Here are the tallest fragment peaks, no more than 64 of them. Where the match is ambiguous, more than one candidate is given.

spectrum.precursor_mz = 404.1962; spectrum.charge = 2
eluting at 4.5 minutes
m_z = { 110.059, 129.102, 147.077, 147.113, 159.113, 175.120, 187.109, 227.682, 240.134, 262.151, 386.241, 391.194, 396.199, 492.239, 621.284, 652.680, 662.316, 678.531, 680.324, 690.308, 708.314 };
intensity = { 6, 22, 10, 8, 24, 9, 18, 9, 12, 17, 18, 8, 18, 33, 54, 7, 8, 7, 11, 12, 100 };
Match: VSETESR, confident, 99%
Modifications: none; Chemical formula: C31H54N10O15; Precursor mass error: +1.0 ppm; Intensity explained: 67%; Backbone bonds with an ion: 6 of 6; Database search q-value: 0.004; Measured neutral mass: 806.378 Da; Specificity: one end was not made by the enzyme
Marked peaks: a2+ = 159.113 | y1+ = 175.120 | b2+ = 187.109 | y2+ = 262.151 | y3+ = 391.194 | y4+ = 492.239 | y5+ = 621.284 | y6-H2O+ = 690.308 | y6+ = 708.314

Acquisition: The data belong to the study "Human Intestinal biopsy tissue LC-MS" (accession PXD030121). Source organism: Homo sapiens. Experimental condition: material: colon biopsy tissue; clinical group: severe ulcerative colitis; treatment: none (no infliximab history). The proteins were cleaved with trypsin. Instrument: Orbitrap Exploris 480; fragmentation: HCD.